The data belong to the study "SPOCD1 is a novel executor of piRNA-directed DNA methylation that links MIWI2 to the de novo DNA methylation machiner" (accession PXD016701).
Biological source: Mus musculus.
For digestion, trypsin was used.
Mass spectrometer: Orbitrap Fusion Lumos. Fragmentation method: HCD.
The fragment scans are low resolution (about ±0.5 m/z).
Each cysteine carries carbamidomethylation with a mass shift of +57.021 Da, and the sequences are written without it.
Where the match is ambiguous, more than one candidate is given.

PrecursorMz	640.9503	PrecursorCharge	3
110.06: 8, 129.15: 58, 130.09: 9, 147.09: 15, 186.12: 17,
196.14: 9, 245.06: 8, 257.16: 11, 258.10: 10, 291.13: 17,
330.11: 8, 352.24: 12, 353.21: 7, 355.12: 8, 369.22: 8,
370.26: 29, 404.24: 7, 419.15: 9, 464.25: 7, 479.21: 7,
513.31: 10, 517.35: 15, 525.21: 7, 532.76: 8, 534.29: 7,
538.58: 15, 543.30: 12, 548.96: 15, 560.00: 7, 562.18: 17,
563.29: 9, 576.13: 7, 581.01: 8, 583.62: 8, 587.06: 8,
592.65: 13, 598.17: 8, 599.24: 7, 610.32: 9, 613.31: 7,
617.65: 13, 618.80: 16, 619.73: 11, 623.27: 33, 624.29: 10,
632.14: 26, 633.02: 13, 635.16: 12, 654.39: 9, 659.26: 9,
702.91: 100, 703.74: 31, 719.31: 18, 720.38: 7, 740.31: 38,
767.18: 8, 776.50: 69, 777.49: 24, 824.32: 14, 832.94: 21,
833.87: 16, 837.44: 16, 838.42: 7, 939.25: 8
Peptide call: AGKLFPACHDSDESDSGK [99%]
PTMs: only the fixed ones
Formula: C79H121N23O31S
Monoisotopic mass: 1919.8320 Da
Explained intensity: 41%
Precursor neutral mass: 1919.829 Da
Order not shown by the fragments: A1-K3, C8-H9, D12-D15, S16-G17
Assignments:
imm. H 110.06
y1 147.09
y2-H2O or b4^2+ 186.12
b3 257.16
y3 291.13
b4-H2O 352.24
y7^2+ 369.22
b4 370.26
b5 517.35
y11^2+ 618.80
parent-H2O^3+ 635.16
y12^2+ 654.39
y13^2+ 702.91
y7-H2O 719.31
y7-H2O M+1 720.38
y14^2+ 776.50
y8 824.32
y15^2+ 832.94
y9 939.25